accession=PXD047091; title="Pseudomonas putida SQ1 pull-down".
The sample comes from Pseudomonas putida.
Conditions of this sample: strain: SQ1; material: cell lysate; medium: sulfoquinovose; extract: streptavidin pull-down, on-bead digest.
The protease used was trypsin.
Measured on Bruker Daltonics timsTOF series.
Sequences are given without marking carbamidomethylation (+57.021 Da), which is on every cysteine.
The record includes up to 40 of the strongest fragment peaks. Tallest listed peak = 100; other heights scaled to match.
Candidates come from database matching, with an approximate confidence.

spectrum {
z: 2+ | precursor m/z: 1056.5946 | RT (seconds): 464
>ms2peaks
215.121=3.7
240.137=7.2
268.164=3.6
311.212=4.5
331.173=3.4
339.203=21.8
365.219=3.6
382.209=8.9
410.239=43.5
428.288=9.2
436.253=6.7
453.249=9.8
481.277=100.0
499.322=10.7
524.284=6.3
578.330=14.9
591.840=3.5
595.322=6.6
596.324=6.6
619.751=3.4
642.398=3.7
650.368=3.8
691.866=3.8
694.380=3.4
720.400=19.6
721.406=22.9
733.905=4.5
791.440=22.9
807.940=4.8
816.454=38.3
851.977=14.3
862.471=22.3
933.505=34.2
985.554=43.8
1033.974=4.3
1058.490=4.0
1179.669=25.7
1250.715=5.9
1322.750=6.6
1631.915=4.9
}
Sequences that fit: {"AAPAAAPVAAAAPVAEAAAAAPALK": "high, 90%"}
Modified residues: none; Theoretical neutral mass: 2111.1739 Da; Precursor error: +0.4 ppm; Protein: Biotin carboxyl carrier protein of acetyl-CoA carboxylase (ID616_03215, A0ABD7BEA7); Protein positions: 52-76; Precursor neutral mass: 2111.175 Da; Peptide ends: one end was not made by the enzyme; Residues whose order the peaks leave open: P7-A9, P13-A20, P22-K25
Assigned peaks:
  240.137 b3
  268.164 internal APV
  339.203 internal AAPV
  382.209 b5
  410.239 internal PVAAA
  428.288 y4
  453.249 b6
  481.277 internal PVAAAA
  499.322 y5
  720.400 b9
  791.440 b10
  862.471 b11
  933.505 b12
  985.554 y23²⁺
  1179.669 y13
  1250.715 y14